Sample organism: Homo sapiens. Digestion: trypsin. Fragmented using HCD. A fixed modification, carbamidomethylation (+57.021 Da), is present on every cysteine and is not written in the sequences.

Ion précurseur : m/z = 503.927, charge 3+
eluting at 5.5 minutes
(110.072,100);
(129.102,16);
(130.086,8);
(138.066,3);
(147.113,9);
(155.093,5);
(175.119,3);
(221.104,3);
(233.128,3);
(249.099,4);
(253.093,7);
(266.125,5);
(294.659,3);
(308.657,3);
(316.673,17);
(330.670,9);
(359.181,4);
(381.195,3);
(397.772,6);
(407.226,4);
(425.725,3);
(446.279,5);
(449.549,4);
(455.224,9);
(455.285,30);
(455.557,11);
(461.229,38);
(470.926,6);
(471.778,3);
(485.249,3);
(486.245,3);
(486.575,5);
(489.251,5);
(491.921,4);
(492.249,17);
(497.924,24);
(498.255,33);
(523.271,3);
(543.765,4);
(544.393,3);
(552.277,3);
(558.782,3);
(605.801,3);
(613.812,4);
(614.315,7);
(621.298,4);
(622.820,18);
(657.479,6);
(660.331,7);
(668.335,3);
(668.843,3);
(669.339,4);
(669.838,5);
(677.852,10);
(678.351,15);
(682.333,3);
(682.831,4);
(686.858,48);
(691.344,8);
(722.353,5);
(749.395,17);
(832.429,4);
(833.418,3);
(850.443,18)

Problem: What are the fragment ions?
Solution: 147.11 = y1 +K, 407.23 = y3 +PY, 749.40 = y6 +GER, 850.44 = y7 +T, 425.73 = y7(2+), 686.86 = y11(2+), 266.13 = b2 +HQ, 523.27 = b4 +RT, 660.33 = b5 +H, 330.67 = b5(2+), 381.20 = b6(2+) +T, 552.28 = b9(2+) +GER, 682.33 = b11(2+) +PY, 129.10 = y1-H2O, 130.09 = y1-NH3, 832.43 = y7-H2O, 833.42 = y7-NH3, 485.25 = y8-H2O(2+), 614.32 = y10-NH3(2+), 677.85 = y11-H2O(2+), 678.35 = y11-NH3(2+), 249.10 = b2-NH3, 543.77 = b9-NH3(2+), 497.92 = prec-H2O(3+), 498.26 = prec-NH3(3+), 110.07 = Imm-H, 682.83 = b11(2+) M+1

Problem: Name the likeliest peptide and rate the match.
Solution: HQRTHTGERPYK
Match probability: 99%
Other possibilities: none found

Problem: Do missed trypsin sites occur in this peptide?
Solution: The sequence shows 1: after R3.

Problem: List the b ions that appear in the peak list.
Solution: b2, b4, b5, b6, b9 and b11.

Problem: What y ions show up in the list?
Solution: y1, y3, y6, y7 and y11.